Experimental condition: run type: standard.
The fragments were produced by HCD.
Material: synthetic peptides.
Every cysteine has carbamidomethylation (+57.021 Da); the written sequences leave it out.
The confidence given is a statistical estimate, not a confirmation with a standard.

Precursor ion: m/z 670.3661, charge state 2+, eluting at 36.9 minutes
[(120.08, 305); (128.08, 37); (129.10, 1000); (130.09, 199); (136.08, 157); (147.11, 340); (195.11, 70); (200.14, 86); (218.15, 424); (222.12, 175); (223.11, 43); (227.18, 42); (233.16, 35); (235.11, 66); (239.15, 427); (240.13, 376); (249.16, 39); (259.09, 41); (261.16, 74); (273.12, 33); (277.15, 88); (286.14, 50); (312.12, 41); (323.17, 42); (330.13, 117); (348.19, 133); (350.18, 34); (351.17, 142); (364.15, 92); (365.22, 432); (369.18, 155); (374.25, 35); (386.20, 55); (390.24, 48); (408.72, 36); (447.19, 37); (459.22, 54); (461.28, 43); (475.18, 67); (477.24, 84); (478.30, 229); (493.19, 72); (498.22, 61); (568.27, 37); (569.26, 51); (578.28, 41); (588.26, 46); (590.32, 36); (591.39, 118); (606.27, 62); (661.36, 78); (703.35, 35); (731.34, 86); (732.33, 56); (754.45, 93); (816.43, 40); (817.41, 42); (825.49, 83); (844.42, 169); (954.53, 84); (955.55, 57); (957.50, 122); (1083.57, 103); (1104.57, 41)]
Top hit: QKEEAYLLFAK
Confidence: 99%
Other candidates: none close
Calculated monoisotopic mass: 1338.7184 Da; Residues whose order the peaks leave open: Q1-K2
Identified fragments:
147.11 y1
218.15 y2
365.22 y3
478.30 y4
591.39 y5
754.45 y6
825.49 y7
954.53 y8
1083.57 y9
386.20 b3
129.10 y1-H2O
130.09 y1-NH3
200.14 y2-H2O
348.19 y3-NH3
461.28 y4-NH3
239.15 b2-H2O
240.13 b2-NH3
369.18 b3-NH3
498.22 b4-NH3
568.27 b5-H2O
569.26 b5-NH3
731.34 b6-H2O
732.33 b6-NH3
844.42 b7-H2O
957.50 b8-H2O
1104.57 b9-H2O
661.36 precursor-H2O++
227.18 internal LL
233.16 internal LF-CO
235.11 internal AY
249.16 internal YL-CO
259.09 internal EE
261.16 internal LF
277.15 internal YL
312.12 internal EEA-H2O
330.13 internal EEA
364.15 internal EAY
374.25 internal LLF
390.24 internal YLL
477.24 internal EAYL
493.19 internal EEAY
120.08 imm. F
136.08 imm. Y